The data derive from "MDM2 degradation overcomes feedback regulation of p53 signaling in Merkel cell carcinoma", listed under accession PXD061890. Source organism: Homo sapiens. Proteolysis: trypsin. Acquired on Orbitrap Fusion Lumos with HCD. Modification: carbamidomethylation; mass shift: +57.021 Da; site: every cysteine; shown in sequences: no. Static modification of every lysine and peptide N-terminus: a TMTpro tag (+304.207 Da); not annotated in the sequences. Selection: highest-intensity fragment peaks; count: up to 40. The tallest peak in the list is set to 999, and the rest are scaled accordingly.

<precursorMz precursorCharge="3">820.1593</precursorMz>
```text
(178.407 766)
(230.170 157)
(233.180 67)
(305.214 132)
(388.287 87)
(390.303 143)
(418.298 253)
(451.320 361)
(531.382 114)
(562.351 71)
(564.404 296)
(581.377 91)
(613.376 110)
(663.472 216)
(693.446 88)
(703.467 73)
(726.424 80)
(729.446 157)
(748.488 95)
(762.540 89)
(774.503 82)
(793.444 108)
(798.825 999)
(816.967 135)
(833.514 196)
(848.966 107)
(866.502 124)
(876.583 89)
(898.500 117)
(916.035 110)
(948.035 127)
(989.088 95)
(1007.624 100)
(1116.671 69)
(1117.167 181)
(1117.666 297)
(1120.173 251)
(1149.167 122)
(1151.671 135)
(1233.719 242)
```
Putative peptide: ILM(+15.99)DKPEMNVVLK (confidence 99%)
Modifications: oxidation on M3 | Theoretical neutral mass: 2457.4521 Da | Intensity explained: 57% | Bonds covered: 10 of 12 | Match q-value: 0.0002 | Measured neutral mass: 2457.456 Da | Residues whose order the peaks leave open: M3-D4, P6-E7
What each peak is:
- 305.214: intact tag
- 390.303: a1
- 418.298: b1
- 451.320: y1
- 531.382: b2
- 564.404: y2
- 613.376: b5(2+)
- 663.472: y3
- 726.424: b7(2+)
- 729.446: b4-CH4SO
- 762.540: y4
- 793.444: b4
- 798.825: p-CH4SO(3+)
- 833.514: y9(2+)
- 848.966: b9(2+)
- 876.583: y5
- 898.500: b10(2+)
- 948.035: b11(2+)
- 1007.624: y6
- 1233.719: y8